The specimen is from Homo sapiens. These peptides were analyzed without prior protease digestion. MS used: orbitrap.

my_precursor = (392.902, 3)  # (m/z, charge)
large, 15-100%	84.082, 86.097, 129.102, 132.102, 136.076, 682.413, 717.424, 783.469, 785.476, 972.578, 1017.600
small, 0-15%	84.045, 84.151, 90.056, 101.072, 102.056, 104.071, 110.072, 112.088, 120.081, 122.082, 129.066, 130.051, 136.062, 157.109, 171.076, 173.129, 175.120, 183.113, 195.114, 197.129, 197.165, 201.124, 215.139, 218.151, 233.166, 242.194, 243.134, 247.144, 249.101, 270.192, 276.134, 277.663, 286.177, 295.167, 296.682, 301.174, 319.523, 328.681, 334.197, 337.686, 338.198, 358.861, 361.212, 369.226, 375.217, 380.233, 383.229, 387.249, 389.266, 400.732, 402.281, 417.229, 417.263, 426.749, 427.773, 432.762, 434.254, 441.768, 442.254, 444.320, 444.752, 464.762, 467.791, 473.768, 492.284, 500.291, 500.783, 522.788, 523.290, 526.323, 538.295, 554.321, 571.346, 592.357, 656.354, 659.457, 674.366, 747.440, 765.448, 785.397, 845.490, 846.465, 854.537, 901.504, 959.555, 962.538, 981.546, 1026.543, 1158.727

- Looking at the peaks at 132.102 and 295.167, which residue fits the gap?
  The gap is 163.065, which matches tyrosine (Y), residue mass 163.063.

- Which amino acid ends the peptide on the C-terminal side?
  Leucine or isoleucine (L/I)

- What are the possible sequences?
  RLFHKTVYL
Confidence: very strong, 99%
Runners-up: none

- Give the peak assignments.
  84.082 = imm. K-NH3, 86.097 = imm. L/I, 110.072 = imm. H, 112.088 = imm. R-NH3, 120.081 = imm. F, 132.102 = y1, 136.076 = imm. Y, 242.194 = a2, 270.192 = b2, 277.663 = b4^2, 295.167 = y2, 383.229 = b6-H2O^2, 389.266 = a3, 417.263 = b3, 432.762 = b7-H2O^2, 441.768 = b7^2, 492.284 = int. KTVY, 526.323 = a4, 554.321 = b4, 682.413 = b5, 765.448 = b6-H2O, 783.469 = b6

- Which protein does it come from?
  Etoposide-induced protein 2.4 homolog (EI24, O14681), residues 303 to 311.